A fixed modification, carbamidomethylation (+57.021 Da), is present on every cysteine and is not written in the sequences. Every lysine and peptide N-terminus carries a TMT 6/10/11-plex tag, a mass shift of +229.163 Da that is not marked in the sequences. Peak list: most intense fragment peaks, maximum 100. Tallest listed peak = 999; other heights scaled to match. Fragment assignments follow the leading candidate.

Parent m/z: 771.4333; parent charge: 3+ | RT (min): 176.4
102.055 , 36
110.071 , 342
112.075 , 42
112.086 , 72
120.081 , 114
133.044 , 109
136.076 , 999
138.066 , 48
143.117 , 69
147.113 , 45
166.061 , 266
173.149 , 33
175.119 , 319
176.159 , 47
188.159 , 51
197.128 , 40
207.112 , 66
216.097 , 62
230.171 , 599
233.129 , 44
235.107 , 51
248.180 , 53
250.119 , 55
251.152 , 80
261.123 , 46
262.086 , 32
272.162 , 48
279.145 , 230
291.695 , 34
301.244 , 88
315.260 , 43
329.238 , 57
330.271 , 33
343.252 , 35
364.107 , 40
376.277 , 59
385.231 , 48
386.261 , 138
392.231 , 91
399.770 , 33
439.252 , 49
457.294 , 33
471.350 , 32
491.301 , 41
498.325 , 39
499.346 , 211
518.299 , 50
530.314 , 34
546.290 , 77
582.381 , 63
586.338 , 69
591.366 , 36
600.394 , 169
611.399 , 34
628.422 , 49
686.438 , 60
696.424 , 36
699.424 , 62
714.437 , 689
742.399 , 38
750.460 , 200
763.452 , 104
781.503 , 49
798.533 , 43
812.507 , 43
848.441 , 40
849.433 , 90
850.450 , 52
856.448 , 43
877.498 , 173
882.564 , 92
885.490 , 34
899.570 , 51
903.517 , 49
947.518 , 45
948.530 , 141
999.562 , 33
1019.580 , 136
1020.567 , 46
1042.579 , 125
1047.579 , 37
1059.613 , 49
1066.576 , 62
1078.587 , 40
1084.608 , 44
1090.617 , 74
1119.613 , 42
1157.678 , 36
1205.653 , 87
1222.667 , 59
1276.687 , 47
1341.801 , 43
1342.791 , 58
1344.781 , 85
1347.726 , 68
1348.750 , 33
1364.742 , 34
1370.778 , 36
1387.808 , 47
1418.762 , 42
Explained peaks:
112.086  immonium R-NH3
133.044  immonium C(cam)
136.076  immonium Y
175.119  y1
207.112  int. YA-CO
216.097  int. TN
230.171  intact tag
235.107  int. YA
262.086  int. CT
272.162  int. GLT
301.244  a1
329.238  b1
385.231  y3-NH3
386.261  b2
399.770  y7 2+
471.350  a3
499.346  b3
530.314  y9 2+
582.381  b4-H2O
600.394  b4
611.399  y5-NH3
628.422  y5
686.438  a5
696.424  b5-H2O
714.437  b5
781.503  y7-NH3
798.533  y7
848.441  y15-NH3 2+
877.498  b6
882.564  y8-NH3
899.570  y8
948.530  b7
1019.580  b8
1042.579  y9-NH3
1059.613  y9
1090.617  b9
1205.653  y10-NH3
1222.667  y10
1276.687  y11-NH3
1347.726  y12-NH3
1364.742  y12
1418.762  y13-NH3
Call: VGLTNYAAAYCTGLLLARR
Confidence in the match: confident, 99%
Also possible: none close
Mods: only the fixed ones
Elemental formula: C100[13C]4H171N28[15N]O28S
Error: +4.6 ppm
Share of listed intensity explained: 59%
Cleavages seen: 14 of 18
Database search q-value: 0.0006
Protein: Large ribosomal subunit protein uL18 (Rpl5, P47962)
Position in protein: 90-108
Protein's organism: Mus musculus
Precursor neutral mass: 2311.278 Da

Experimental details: This one is from Mus musculus. Sample conditions: strain: C3H/10T1/2; material: cell lysate; extract: 4xS1m aptamer RNA pulldown, RNase A eluate. The peptides result from digestion with trypsin. Instrument: LTQ Orbitrap Elite, HCD.